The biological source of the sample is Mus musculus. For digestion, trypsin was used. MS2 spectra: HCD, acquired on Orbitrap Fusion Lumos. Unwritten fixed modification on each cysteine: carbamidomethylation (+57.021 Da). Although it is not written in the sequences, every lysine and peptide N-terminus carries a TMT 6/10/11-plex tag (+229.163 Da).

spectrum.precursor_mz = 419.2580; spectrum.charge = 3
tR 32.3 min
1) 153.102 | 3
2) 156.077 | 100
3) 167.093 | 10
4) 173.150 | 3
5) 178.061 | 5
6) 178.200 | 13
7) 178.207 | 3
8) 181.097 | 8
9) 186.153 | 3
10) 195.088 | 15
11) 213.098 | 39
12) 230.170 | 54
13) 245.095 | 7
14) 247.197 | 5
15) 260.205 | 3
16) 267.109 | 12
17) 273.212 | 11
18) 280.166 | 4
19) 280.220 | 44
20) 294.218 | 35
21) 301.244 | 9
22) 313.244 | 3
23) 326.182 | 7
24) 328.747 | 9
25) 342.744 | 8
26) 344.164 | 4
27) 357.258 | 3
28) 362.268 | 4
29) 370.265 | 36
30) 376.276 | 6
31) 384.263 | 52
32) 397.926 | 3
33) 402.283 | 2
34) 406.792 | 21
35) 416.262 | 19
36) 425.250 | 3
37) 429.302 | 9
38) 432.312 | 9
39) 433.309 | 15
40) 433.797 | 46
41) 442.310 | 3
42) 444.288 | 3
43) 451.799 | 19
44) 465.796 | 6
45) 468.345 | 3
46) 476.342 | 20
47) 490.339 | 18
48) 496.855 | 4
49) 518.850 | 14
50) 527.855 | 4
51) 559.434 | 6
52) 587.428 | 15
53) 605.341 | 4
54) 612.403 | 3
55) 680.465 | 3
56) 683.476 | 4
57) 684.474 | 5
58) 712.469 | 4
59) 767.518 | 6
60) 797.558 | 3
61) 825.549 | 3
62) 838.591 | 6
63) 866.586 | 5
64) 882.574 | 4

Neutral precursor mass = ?
In daltons, 1254.752, from (m/z − 1.00728) × 3.

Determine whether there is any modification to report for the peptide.
Yes, record oxidation on M3.

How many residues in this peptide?
Peptide length = 7 residues.

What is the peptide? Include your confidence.
  KPM(ox)VLGH (confidence 99%)

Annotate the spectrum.
156.077 is y1, 230.170 is cleaved tag, 213.098 is y2, 294.218 is b1^2+, 416.262 is b3^2+, 195.088 is y2-H2O, 587.428 is b1, 342.744 is b2^2+, 326.182 is y3, 767.518 is b3-CH4SO, 465.796 is b4^2+, 559.434 is a1, 684.474 is b2, 866.586 is b4-CH4SO, 344.164 is PM(ox)V internal, 605.341 is y6-CH4SO, 397.926 is p-CH4SO^3+, 425.250 is y4